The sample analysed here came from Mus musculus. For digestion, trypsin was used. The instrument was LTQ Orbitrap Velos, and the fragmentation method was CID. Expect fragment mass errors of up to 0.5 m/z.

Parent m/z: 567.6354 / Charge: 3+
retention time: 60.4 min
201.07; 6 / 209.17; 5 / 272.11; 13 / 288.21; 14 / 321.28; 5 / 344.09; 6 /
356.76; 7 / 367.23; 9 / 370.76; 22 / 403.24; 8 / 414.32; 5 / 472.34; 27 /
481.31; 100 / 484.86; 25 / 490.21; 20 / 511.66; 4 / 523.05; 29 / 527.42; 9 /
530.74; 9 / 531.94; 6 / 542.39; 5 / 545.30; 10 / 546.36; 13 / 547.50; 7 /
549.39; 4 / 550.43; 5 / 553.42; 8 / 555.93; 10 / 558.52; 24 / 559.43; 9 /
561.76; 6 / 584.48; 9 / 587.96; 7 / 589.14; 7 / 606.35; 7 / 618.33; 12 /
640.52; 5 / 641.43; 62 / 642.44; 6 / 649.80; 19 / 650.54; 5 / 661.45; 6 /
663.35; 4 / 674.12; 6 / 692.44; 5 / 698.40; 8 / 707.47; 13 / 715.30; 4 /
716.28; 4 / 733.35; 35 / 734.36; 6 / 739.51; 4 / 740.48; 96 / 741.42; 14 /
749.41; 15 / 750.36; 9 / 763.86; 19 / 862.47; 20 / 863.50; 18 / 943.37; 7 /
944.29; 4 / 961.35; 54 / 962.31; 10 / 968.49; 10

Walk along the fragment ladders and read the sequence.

Precursor m/z 567.6354 at 3+ works out to 1699.884 Da neutral mass.

y series read C-terminus first; origin at water plus a proton (19.018):
y2 288.21: +269.19 = a mass that would fit L/I + R
y3 403.24: +115.03 = D
y4 490.21: +86.97 = S
y5 618.33: +128.12 = Q
y6 733.35: +115.02 = D
y7 961.35: +228.00 = C(+125.05)
The last y ion falls 739.54 short of MH+, which corresponds to a gap, left open

From the N-terminus, the b series, with one proton (1.007) as its origin:
b2 414.32: +413.31 = a mass that would fit A + L/I, or P + S, after taking off the terminal +229.16
b3 527.42: +113.10 = L/I
b4 584.48: +57.06 = G
b5 641.43: +56.95 = G
b6 740.48: +99.05 = V
b7 968.49: +228.01 = C(+125.05)

These singly charged ions give only part of the sequence: {413.31}LGGVC(nem)DQSD{269.19}. L stands for leucine or isoleucine, which have the same mass.

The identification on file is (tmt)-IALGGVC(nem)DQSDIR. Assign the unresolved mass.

The gap of 413.31 is (tmt)-IA, calculated 413.284.
The gap of 269.19 is IR, calculated 269.185.
Whole peptide: calculated 1699.877 Da, measured 1699.884.

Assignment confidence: 99%
Assigned peaks: 288.21 [y2], 403.24 [y3], 490.21 [y4], 618.33 [y5], 733.35 [y6], 367.23 [y6^2], 961.35 [y7], 481.31 [y7^2], 530.74 [y8^2], 587.96 [y10^2], 414.32 [b2], 527.42 [b3], 584.48 [b4], 641.43 [b5], 740.48 [b6], 370.76 [b6^2], 968.49 [b7], 484.86 [b7^2], 542.39 [b8^2], 606.35 [b9^2], 649.80 [b10^2], 707.47 [b11^2], 763.86 [b12^2], 715.30 [y6-H2O], 716.28 [y6-NH3], 943.37 [y7-H2O], 698.40 [b11-H2O^2], 472.34 [y7-H2O^2 or y4-H2O], 642.44 [b5+i], 734.36 [y6+i], 741.42 [b6+i], 944.29 [y7-H2O+i], 962.31 [y7+i]